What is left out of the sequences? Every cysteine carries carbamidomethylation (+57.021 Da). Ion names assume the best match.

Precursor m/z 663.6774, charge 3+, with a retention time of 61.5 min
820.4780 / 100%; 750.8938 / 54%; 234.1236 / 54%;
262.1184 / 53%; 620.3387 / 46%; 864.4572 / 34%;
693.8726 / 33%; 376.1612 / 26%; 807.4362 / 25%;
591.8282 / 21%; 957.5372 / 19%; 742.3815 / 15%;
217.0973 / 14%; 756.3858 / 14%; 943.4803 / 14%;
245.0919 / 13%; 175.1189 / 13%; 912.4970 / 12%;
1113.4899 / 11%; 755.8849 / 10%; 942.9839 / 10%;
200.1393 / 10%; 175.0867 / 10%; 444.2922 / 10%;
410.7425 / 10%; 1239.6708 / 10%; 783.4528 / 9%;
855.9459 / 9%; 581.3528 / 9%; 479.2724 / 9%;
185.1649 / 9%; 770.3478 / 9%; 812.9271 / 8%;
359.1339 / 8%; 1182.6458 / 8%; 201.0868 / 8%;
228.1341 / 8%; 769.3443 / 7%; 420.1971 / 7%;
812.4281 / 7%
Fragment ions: y1 +R = 175.1189, y4 +GVL = 444.2922, y5 +H = 581.3528, y8 +PAA = 820.4780, y8^2 = 410.7425, y9 +H = 957.5372, y9^2 = 479.2724, y11 +PQ = 1182.6458, y11^2 = 591.8282, y12 +G = 1239.6708, y12^2 = 620.3387, y13^2 +F = 693.8726, y14^2 +N = 750.8938, y15^2 +I = 807.4362, y16^2 +N = 864.4572, b2 +NF = 262.1184, b3 +N = 376.1612, y14-NH3^2 = 742.3815, y16-NH3^2 = 855.9459, b2-NH3 = 245.0919, b3-NH3 = 359.1339, a2 = 234.1236, internal NI-CO = 200.1393, internal NI = 228.1341, internal GPQH = 420.1971
Putative IDs:
#1 NFNINFGPQHPAAHGVLR [99%]
Modifications: none | Theoretical neutral mass: 1988.0129 Da | Intensity explained: 80% | Bonds covered: 11 of 17 | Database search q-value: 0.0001 | Precursor neutral mass: 1988.010 Da | Order taken from the database: N1-F2, P8-Q9, P11-A13, G15-L17

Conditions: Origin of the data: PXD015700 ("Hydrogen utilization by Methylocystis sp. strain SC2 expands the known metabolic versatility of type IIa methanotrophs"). Species: Methylocystis hydrogenophila. The sample: strain: SC2; material: cells. Proteins were cut into peptides with trypsin. Instrument = Q Exactive.